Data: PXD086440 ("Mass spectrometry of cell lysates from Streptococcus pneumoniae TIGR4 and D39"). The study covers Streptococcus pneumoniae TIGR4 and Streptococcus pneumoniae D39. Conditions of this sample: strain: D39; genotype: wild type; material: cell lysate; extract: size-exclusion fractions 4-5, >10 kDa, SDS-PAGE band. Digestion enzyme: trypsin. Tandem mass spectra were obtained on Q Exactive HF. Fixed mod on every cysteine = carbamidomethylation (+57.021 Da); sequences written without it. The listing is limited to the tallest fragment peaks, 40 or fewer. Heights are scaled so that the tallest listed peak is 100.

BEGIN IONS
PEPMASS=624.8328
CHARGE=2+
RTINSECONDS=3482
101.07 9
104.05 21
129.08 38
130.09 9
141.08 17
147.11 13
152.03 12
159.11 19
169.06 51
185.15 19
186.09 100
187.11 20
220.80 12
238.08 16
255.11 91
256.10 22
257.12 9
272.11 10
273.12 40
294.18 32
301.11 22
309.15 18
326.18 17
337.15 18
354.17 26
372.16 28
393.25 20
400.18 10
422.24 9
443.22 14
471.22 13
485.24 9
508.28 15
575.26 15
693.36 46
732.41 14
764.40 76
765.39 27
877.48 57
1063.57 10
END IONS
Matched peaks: 147.11 y(1) +K | 294.18 y(2) +F | 393.25 y(3) +V | 508.28 y(4) +D | 693.36 y(6) +GQ | 764.40 y(7) +A | 877.48 y(8) +I | 1063.57 y(10) +SV | 186.09 b(2) +GQ | 273.12 b(3) +S | 130.09 y(1)-NH3 | 169.06 b(2)-NH3 | 255.11 b(3)-H2O | 354.17 b(4)-H2O | 159.11 internal SV-CO | 187.11 internal SV | 257.12 internal AGQ | 301.11 internal GQD | 400.18 internal GQDV | 101.07 immonium Q
Top hit: GQSVIAGQDVFK
Confidence in the match: very strong
Chemical formula: C55H89N15O18 | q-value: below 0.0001 | Protein: Alanine--tRNA ligase (alaS, Q04JW5) | Position in protein: 385-396 | Organism: Streptococcus pneumoniae | Precursor neutral mass: 1247.651 Da | Order not shown by the fragments: G1-Q2, G7-Q8